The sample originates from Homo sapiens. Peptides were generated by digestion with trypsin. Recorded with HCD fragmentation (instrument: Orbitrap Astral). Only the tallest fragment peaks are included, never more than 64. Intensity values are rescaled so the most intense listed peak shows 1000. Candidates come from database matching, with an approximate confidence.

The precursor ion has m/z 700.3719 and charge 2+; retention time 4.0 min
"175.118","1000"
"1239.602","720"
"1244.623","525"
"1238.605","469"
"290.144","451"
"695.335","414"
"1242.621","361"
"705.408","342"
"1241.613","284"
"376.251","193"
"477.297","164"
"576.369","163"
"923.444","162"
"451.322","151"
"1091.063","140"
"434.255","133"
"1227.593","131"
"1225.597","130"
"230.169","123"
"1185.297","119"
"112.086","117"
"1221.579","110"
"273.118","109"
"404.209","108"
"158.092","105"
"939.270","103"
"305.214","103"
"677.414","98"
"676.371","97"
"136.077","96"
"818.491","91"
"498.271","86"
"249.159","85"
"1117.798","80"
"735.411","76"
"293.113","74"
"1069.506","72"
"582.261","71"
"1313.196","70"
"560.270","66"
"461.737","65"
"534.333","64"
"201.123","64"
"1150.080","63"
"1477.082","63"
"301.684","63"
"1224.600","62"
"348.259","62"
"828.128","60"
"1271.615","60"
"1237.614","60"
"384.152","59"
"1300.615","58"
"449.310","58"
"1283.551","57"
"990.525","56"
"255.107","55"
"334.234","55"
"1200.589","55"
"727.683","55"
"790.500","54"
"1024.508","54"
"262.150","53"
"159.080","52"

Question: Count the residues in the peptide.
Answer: It contains 9 residues.

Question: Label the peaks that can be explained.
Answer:
175.118,y1
290.144,y2
695.335,y5
923.444,y7
376.251,b1
477.297,b2
576.369,b3
705.408,b4
818.491,b5
158.092,y1-NH3
273.118,y2-NH3
348.259,a1
677.414,a4
790.500,a5
112.086,immonium R-NH3
136.077,immonium Y
305.214,intact tag

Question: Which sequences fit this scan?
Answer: (+304.21)-ATVELYEDR (prob. 0.99)

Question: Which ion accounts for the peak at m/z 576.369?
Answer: The m/z 576.369 peak is b3, meaning the first 3 residues (ATV), charge 1+.

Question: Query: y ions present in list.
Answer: y1, y2, y5 and y7.

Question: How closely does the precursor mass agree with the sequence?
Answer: Compared with the calculated m/z (700.3731), the error amounts to -1.6 ppm.